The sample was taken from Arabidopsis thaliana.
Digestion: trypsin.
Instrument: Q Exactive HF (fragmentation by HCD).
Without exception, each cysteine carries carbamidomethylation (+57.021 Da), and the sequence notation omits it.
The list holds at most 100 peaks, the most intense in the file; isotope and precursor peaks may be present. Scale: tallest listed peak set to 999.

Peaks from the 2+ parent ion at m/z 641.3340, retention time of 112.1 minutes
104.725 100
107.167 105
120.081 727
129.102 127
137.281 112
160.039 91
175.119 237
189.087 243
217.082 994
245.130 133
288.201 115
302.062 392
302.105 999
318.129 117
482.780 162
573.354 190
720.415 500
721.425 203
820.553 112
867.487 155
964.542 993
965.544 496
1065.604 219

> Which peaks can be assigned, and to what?
imm. F = 120.08, y1 = 175.12, a2 = 189.09, b2 = 217.08, internal-PF = 245.13, y2 = 288.20, b3 = 318.13, y7^2 = 482.78, y4 = 573.35, y5 = 720.42, y5 M+1 = 721.43, y6 = 867.49, y7 = 964.54, y7 M+1 = 965.54, y8 = 1065.60

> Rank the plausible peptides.
SETPFFWVLR
Estimated probability: 99%
Close rivals: -

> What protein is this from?
UDP-glycosyltransferase 91C1 (UGT91C1, Q9LTA3), residues 302 to 311 (shared; other genes: 1).

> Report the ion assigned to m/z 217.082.
What appears at m/z 217.082 is b2, namely the first 2 residues (SE), charge 1+.

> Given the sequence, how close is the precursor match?
By calculation the m/z is 641.3350, which means an error of -1.5 ppm.

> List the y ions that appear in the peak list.
y1, y2, y4, y5, y6, y7 and y8.